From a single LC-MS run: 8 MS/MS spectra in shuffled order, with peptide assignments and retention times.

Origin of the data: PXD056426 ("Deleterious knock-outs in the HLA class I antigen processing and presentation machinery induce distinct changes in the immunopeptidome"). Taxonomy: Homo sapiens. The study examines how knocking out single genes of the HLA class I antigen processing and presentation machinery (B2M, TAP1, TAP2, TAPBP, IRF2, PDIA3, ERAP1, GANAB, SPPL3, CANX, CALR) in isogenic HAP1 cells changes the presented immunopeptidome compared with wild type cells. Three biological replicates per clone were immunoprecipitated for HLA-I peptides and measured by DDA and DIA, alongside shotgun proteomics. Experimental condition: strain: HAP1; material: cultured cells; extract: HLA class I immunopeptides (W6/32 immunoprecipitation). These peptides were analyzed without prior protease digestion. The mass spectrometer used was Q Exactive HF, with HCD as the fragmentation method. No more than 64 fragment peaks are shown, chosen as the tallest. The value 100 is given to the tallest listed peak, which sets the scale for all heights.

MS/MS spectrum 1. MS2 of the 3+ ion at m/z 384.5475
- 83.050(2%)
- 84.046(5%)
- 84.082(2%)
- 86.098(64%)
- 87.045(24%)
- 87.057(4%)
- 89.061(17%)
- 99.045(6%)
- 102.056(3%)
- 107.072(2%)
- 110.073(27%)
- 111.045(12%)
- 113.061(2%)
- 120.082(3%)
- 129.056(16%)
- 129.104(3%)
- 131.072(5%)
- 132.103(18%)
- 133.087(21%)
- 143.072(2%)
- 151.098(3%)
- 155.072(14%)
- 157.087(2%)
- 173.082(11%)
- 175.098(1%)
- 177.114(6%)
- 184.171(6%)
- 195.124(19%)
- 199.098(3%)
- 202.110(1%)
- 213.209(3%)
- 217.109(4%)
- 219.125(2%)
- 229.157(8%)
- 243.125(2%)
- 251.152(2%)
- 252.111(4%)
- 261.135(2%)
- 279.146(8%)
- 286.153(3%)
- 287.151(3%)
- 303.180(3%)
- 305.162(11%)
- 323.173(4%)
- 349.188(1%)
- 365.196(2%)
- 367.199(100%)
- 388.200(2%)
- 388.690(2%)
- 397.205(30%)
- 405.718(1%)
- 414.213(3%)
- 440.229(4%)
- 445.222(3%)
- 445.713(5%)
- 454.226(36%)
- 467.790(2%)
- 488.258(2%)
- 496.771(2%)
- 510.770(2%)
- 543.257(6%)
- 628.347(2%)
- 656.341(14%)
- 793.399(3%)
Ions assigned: y1 132.10, b2 286.15, b3 414.21, b4 543.26, b5 656.34, b6 793.40, b6++ 397.21, b7++ 454.23, b8++ 510.77, b3-NH3++ 199.10, b6-H2O++ 388.20, b6-NH3++ 388.69, b7-H2O++ 445.22, b7-NH3++ 445.71, a5 628.35, int LHN 365.20, imm E-H2O 84.05, imm L/I 86.10, imm N 87.06, imm E 102.06, imm H 110.07
Sequences that fit:
1. REQELHNLL: high
tR = 54.1 min

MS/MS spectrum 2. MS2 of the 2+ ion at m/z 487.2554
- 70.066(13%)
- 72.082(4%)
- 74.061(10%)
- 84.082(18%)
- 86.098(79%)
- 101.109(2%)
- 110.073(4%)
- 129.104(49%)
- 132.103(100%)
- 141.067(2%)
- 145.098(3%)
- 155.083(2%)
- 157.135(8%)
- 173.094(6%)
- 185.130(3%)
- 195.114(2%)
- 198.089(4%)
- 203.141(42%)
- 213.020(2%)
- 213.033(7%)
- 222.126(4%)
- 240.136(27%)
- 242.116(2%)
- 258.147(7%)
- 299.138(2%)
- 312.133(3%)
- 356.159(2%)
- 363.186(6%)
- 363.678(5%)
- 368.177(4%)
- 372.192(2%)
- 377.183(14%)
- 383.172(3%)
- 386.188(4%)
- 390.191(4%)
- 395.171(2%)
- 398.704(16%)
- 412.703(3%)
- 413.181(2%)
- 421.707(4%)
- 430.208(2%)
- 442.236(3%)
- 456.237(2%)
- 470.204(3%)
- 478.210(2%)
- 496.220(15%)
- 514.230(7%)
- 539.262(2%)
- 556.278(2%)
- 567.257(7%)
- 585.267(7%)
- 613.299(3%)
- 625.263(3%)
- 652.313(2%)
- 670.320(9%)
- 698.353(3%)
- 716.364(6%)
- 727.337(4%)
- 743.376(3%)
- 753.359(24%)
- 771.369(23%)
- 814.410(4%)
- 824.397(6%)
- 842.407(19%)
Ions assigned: y1 132.10, y2 203.14, y9 716.36, b2 258.15, b4 442.24, b6 556.28, b7 613.30, b8 670.32, b9 771.37, b9++ 386.19, b10 842.41, b10++ 421.71, y2-H2O 185.13, y9-H2O 698.35, b2-H2O 240.14, b8-H2O 652.31, b9-H2O 753.36, b9-H2O++ 377.18, b10-H2O 824.40, b10-H2O++ 412.70, a1 101.11, a9 743.38, a10 814.41, int TA-CO 145.10, int TA-H2O 155.08, int TA 173.09, int PSG 242.12, int PSGG 299.14, int PSGGG 356.16, int PSGGGG 413.18, imm P 70.07, imm T 74.06, imm K-NH3 84.08, imm L/I 86.10
Sequences that fit:
1. KEPSGGGGTAL: high
tR = 28.0 min

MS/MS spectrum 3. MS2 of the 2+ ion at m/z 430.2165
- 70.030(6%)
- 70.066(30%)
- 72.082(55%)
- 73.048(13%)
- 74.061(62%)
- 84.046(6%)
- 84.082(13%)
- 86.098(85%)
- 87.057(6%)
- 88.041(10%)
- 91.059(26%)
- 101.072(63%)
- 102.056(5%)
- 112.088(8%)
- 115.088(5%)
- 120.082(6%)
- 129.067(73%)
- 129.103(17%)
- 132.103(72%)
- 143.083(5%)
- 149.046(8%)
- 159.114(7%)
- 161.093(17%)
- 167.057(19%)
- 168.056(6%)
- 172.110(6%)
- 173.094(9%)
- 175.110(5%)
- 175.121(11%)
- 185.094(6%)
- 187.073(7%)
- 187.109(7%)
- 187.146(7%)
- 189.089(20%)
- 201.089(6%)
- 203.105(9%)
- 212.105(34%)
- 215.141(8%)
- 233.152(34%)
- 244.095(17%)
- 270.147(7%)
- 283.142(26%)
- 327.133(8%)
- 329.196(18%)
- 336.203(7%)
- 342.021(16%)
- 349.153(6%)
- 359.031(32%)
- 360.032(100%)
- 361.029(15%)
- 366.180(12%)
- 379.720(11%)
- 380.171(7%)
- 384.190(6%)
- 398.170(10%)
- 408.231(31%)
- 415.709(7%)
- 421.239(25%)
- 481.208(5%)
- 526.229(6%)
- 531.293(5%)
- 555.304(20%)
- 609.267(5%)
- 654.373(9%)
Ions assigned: y1 132.10, y2 233.15, b2 129.07, b3 244.10, b6 526.23, y2-H2O 215.14, b7-H2O 609.27, a2 101.07, int PNA 283.14, int DPN 327.13, int PNAT 384.19, int ADPN 398.17, imm P 70.07, imm T 74.06, imm L/I 86.10, imm N 87.06, imm D 88.04
Sequences that fit:
1. GADPNATTL: high
tR = 47.3 min

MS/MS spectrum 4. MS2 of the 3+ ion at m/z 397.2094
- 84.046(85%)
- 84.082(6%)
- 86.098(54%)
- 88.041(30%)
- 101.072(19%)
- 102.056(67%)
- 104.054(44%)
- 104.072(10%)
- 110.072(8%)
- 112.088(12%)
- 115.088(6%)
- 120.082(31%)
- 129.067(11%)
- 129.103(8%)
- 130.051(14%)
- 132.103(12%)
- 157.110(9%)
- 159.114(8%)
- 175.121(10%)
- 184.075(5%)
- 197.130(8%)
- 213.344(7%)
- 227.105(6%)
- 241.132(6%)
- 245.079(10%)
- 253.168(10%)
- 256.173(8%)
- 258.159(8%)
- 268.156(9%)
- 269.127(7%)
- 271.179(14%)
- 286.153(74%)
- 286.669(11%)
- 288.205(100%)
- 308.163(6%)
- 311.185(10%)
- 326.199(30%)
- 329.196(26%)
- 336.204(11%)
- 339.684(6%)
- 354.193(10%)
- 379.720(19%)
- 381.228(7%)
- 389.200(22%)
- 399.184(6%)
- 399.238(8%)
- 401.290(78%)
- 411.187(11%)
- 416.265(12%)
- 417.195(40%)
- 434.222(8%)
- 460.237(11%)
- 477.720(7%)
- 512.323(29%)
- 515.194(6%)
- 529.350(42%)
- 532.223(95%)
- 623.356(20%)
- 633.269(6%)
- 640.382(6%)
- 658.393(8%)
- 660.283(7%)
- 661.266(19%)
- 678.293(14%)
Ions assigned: y1 132.10, y6 658.39, b2 286.15, b3 417.20, b4 532.22, b5 633.27, y6-H2O 640.38, b2-NH3 269.13, b3-H2O 399.18, b4-NH3 515.19, a2 258.16, a3 389.20, int TAR-H2O 311.19, int TAR 329.20, imm E-H2O 84.05, imm L/I 86.10, imm D 88.04, imm E 102.06, imm M 104.05, imm R-NH3 112.09
Sequences that fit:
1. REMDTARTPL: high
tR = 54.7 min

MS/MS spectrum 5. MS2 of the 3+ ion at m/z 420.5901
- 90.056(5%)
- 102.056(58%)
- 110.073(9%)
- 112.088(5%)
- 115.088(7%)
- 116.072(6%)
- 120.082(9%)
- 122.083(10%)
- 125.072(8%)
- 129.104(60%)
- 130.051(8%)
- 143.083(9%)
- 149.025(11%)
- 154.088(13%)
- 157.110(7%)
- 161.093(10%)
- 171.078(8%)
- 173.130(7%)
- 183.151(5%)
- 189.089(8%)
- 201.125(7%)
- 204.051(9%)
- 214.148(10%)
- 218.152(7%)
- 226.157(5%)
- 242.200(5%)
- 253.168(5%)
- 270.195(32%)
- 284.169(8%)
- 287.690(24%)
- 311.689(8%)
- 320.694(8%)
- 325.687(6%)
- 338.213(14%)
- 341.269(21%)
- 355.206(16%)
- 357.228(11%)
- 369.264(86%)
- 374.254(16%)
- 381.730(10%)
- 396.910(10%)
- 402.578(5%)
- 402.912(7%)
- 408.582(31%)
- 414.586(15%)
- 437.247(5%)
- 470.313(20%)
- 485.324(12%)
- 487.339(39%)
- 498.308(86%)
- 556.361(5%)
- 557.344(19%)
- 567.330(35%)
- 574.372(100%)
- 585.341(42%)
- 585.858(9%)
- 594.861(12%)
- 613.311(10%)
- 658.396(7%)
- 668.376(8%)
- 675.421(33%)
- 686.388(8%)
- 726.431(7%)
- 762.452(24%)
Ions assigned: y1 90.06, y2 218.15, y3 374.25, y4 487.34, y5 574.37, y5++ 287.69, y6 675.42, y6++ 338.21, y7 762.45, y7++ 381.73, b2 270.20, b3 369.26, b4 498.31, b5 585.34, b6 686.39, b10++ 585.86, y2-NH3 201.13, y3-NH3 357.23, y4-NH3 470.31, y5-H2O 556.36, y5-NH3 557.34, y6-NH3 658.40, y8-H2O++ 437.25, b2-NH3 253.17, b5-H2O 567.33, b5-H2O++ 284.17, b6-H2O 668.38, a2 242.20, a3 341.27, p-H2O+++ 414.59, int ST-CO 161.09, int ST-H2O 171.08, int ST 189.09, int SLRK 485.32, imm E 102.06, imm R-NH3 112.09
Sequences that fit:
1. RLVESTSLRKA: high
tR = 28.3 min

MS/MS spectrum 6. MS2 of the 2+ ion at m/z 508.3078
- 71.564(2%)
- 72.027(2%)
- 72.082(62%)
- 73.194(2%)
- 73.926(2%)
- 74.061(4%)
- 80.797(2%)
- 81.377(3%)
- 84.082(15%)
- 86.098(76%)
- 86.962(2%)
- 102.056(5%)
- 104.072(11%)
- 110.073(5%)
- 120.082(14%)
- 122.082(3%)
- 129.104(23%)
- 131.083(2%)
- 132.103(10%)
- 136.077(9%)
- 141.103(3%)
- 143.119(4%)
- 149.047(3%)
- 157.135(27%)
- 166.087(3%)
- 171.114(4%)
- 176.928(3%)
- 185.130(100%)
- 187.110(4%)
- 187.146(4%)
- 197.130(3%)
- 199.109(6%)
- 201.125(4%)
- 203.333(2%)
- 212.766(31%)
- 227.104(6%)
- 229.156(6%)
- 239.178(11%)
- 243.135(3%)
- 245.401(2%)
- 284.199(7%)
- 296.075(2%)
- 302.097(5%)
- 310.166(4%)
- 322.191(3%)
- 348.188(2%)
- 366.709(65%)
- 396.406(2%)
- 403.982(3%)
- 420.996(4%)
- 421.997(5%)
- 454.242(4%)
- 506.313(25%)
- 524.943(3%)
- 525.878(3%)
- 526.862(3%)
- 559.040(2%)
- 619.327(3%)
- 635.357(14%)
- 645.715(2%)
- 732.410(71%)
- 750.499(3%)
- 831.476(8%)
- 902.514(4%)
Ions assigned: y1 132.10, y4 506.31, y5 635.36, y6 732.41, y6++ 366.71, y7 831.48, y8 902.51, b2 185.13, b3 284.20, a2 157.14, int AV-CO 143.12, int AV 171.11, int VP 197.13, int PE-CO 199.11, int PE 227.10, int PEAR 454.24, imm V 72.08, imm L/I 86.10, imm E 102.06, imm F 120.08
Sequences that fit:
1. IAVPEARFL: high
tR = 90.0 min

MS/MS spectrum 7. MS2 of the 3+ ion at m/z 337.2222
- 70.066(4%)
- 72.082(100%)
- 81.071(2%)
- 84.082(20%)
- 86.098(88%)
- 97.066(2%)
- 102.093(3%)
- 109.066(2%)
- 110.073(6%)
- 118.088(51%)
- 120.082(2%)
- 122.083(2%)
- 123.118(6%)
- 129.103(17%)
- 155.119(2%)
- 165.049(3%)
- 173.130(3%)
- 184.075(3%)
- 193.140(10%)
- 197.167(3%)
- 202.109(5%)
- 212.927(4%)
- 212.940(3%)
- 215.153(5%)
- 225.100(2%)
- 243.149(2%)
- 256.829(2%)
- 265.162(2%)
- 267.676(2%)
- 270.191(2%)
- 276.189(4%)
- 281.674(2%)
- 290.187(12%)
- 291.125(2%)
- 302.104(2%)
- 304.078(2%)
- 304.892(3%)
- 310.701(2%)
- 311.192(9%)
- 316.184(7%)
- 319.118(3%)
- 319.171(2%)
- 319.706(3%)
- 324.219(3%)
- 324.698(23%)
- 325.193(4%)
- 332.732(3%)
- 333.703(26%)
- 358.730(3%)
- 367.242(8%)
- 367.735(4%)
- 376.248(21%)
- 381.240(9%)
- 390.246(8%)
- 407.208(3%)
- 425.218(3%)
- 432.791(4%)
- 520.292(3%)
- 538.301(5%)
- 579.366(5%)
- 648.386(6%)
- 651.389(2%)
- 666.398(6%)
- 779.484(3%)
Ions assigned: y1 118.09, y7+++ 256.83, b5 579.37, b5++ 290.19, b6 666.40, b6++ 333.70, b7 779.48, b7++ 390.25, b5-NH3++ 281.67, b6-H2O 648.39, b6-H2O++ 324.70, b6-NH3++ 325.19, b7-H2O++ 381.24, int SH 225.10, int LSHS 425.22, imm V 72.08, imm K-NH3 84.08, imm L/I 86.10, imm H 110.07
Sequences that fit:
1. KLLSHSLLV: high
tR = 65.9 min

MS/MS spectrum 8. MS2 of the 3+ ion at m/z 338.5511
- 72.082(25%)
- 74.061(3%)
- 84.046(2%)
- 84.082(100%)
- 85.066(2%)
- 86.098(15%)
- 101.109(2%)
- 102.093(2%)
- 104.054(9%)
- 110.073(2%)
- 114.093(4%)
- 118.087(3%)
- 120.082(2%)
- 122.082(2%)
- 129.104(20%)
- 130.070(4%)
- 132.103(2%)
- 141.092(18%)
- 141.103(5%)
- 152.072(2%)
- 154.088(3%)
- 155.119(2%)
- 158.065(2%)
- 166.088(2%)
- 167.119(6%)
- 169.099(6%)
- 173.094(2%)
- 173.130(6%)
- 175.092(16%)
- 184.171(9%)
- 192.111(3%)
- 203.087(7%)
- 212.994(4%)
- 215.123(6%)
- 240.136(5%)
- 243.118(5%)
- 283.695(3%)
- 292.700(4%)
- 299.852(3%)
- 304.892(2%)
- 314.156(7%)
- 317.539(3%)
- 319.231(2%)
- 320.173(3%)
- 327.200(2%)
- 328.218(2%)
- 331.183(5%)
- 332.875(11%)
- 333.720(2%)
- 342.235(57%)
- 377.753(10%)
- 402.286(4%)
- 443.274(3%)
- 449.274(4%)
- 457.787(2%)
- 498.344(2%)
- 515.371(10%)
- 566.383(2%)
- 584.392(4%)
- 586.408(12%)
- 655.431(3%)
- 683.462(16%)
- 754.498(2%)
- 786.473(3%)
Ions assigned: y1 118.09, y3 402.29, y4 515.37, y5 586.41, y6 683.46, y6++ 342.24, y7 754.50, y7++ 377.75, y8++ 443.27, b3 331.18, y4-NH3 498.34, y6-NH3++ 333.72, b2-NH3 243.12, b3-NH3 314.16, a1 101.11, p-NH3+++ 332.88, int AP-CO 141.10, int AP 169.10, int MA-CO 175.09, int MA 203.09, int APA 240.14, int PALRK 566.38, imm V 72.08, imm K-NH3 84.08, imm L/I 86.10, imm M 104.05
Sequences that fit:
1. KMAPALRKV: high
tR = 27.8 min